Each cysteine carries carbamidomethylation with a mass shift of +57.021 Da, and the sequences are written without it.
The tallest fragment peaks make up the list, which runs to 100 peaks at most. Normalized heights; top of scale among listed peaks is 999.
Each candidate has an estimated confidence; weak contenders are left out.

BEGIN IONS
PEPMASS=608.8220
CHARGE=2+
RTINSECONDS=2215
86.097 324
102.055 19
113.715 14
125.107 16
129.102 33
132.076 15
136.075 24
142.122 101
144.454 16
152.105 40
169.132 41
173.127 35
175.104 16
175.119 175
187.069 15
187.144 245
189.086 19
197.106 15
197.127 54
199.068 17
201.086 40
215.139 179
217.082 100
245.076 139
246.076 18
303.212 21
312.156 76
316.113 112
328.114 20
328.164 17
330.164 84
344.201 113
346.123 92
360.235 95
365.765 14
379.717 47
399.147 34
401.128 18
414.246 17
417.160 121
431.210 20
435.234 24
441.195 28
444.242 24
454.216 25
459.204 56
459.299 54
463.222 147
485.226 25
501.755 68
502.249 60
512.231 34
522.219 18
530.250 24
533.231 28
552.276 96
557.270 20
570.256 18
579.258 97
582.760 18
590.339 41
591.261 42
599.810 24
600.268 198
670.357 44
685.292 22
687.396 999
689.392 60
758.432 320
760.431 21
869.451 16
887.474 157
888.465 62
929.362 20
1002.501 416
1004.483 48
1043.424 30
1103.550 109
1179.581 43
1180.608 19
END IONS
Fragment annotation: y(1)+ +R at 175.119; y(2)+ +K at 303.212; y(3)+ +G at 360.235; y(4)+ +V at 459.299; y(5)+ +M at 590.339; y(6)+ +P at 687.396; y(6)++ at 344.201; y(7)+ +A at 758.432; y(7)++ at 379.717; y(8)+ +E at 887.474; y(8)++ at 444.242; y(9)+ +D at 1002.501; y(9)++ at 501.755; y(10)+ +T at 1103.550; y(10)++ at 552.276; b(2)+ +LT at 215.139; b(3)+ +D at 330.164; b(4)+ +E at 459.204; b(5)+ +A at 530.250; y(6)-NH3+ at 670.357; y(8)-H2O+ at 869.451; y(8)-H2O++ at 435.234; b(2)-H2O+ at 197.127; b(3)-H2O+ at 312.156; b(4)-H2O+ at 441.195; b(5)-H2O+ at 512.231; a(2)+ at 187.144; a(4)+ at 431.210; a(5)+ at 502.249; precursor-H2O++ at 599.810; internal TD-CO at 189.086; internal EA at 201.086; internal TD at 217.082; internal DE at 245.076; internal DEA at 316.113; internal TDE-H2O at 328.114; internal TDE at 346.123; internal TDEA at 417.160; immonium L/I at 86.097; immonium E at 102.055
Rank 1: LTDEAPMVGKR
Certainty: near certain, 99%
Elemental formula: C51H89N15O17S
Monoisotopic mass: 1215.6282 Da
Explained intensity: 76%
Protein match: DEAD-box ATP-dependent RNA helicase CshA (cshA, A0ABM5M4I0)
Location: 434-444
Species: Bacillus atrophaeus
Precursor neutral mass: 1215.629 Da
Residues the ladder does not order: none

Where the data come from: The sample is from Bacillus atrophaeus ATCC 9372. Conditions of this sample: strain: ATCC 9372; material: spores; extract: SDS-PAGE single band, trypsin digest. The protease here was trypsin. The instrument was Q Exactive HF.